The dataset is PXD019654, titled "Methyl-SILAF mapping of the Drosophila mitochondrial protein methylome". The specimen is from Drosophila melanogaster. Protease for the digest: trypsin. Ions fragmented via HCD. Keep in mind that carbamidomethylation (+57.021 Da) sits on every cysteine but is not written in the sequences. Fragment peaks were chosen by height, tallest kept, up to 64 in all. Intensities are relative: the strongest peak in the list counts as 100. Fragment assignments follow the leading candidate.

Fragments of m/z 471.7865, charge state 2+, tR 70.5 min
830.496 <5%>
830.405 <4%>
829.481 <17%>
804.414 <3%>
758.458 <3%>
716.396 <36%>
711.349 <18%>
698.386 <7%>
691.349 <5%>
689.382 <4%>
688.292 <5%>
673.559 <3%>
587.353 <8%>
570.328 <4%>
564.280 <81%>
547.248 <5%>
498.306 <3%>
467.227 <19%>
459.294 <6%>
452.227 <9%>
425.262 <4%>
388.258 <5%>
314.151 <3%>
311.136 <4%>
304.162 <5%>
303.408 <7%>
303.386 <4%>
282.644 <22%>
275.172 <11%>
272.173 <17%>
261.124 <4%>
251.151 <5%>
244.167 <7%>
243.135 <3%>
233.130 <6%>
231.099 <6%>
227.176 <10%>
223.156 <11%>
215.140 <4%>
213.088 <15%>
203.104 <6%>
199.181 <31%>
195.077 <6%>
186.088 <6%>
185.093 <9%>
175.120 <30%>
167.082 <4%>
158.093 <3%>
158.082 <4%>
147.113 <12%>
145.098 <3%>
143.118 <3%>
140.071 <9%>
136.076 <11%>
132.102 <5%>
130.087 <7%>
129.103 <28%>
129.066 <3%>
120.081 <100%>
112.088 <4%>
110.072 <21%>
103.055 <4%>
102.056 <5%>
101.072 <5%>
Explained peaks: 147.113 y(1) +K, 275.172 y(3) +GA, 388.258 y(4) +L, 459.294 y(5) +A, 587.353 y(6) +Q, 716.396 y(7) +E, 829.481 y(8) +L, 227.176 b(2) +IL, 129.103 y(1)-18, 130.087 y(1)-17, 570.328 y(6)-17, 698.386 y(7)-18, 199.181 a(2), 101.072 imm. Q, 102.056 imm. E
Rank 1: ILEQALGAK
Confidence: high, 99%
Close rivals: none in contention
Mods: none
Molecular formula: C42H75N11O13
Calculated monoisotopic mass: 941.5546 Da
Mass error: +4.1 ppm
Matched intensity: 27%
Protein: AT02348p (UQCR-C2, Q9VV75)
Taxon: Drosophila melanogaster
Observed mass: 941.558 Da
Termini: one end was not made by the enzyme
Residues the ladder does not order: G7-A8